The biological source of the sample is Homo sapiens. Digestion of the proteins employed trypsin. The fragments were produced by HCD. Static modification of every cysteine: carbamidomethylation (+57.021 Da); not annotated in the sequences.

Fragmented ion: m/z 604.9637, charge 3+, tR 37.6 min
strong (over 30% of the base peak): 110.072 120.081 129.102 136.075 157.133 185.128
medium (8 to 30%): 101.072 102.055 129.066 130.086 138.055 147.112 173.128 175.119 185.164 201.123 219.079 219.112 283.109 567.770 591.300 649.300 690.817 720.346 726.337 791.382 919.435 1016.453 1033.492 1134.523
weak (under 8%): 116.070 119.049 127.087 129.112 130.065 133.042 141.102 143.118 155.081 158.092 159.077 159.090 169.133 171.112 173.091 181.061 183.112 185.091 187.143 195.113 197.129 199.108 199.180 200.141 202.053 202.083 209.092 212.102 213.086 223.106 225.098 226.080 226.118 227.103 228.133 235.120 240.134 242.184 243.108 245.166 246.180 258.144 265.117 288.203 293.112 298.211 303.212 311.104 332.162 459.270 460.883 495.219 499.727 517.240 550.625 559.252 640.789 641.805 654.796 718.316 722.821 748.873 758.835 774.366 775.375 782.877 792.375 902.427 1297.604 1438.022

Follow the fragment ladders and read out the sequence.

Given a precursor m/z of 604.9637 and a charge of 3+, the neutral mass equals 1811.869 Da.

Take water plus a proton (19.018) as the start and read the y series from the C-terminus:
y1 147.112: +128.094 = K
y2 303.212: +156.100 = R
y4 591.300: +288.088 = perhaps C(+57.02) + Q (order unknown)
y5 720.346: +129.046 = E
y6 791.382: +71.036 = A
y7 919.435: +128.053 = Q
y8 1033.492: +114.057 = N
y9 1134.523: +101.031 = T
y10 1297.604: +163.081 = Y
End of the y ladder to MH+: 515.27 = a gap that this step does not resolve

In the b series, reading runs from the N-terminus and begins at a proton (1.007):
b2 185.128: +184.121 = perhaps A + L/I (order unknown)
b3 298.211: +113.083 = L/I

Given the precursor mass, the b ion at 298.211 and the y ion at 1297.604 break bonds that are 218.07 apart: perhaps A + M(+15.99), or M + S (order unknown)

Putting the steps together: <184.121>L<218.07>YTNQAE<288.088>RK. This is not a full sequence. L stands for leucine or isoleucine, which have the same mass.

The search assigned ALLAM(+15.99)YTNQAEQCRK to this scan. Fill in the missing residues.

184.121 = AL (calculated 184.121)
218.07 = AM(+15.99) (calculated 218.073)
288.088 = QC(+57.02) (calculated 288.089)
Peptide mass: 1811.866 Da (calculated).

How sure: near certain
Matched peaks: 129.102 -> y(1)-18; 157.133 -> a(2); 136.075 -> Y immonium; 185.128 -> b(2); 791.382 -> y(6); 147.112 -> y(1); 130.086 -> y(1)-17; 591.300 -> y(4); 720.346 -> y(5); 1033.492 -> y(8); 219.079 -> internal AM(+15.99); 649.300 -> y(10)^2+; 690.817 -> y(11)-64^2+; 1134.523 -> y(9); 919.435 -> y(7); 567.770 -> y(9)^2+; 102.055 -> E immonium; 1016.453 -> y(8)-17; 283.109 -> internal M(+15.99)Y-28; 101.072 -> Q immonium; 298.211 -> b(3); 1297.604 -> y(10); 303.212 -> y(2); 332.162 -> internal LAM(+15.99); 722.821 -> y(11)^2+; 517.240 -> y(8)^2+; 311.104 -> internal M(+15.99)Y; 559.252 -> y(9)-17^2+; 129.112 -> R immonium; 774.366 -> y(6)-17; 265.117 -> internal YT; 902.427 -> y(7)-17; 640.789 -> y(10)-17^2+; 243.108 -> internal NQ; 133.042 -> C(cam) immonium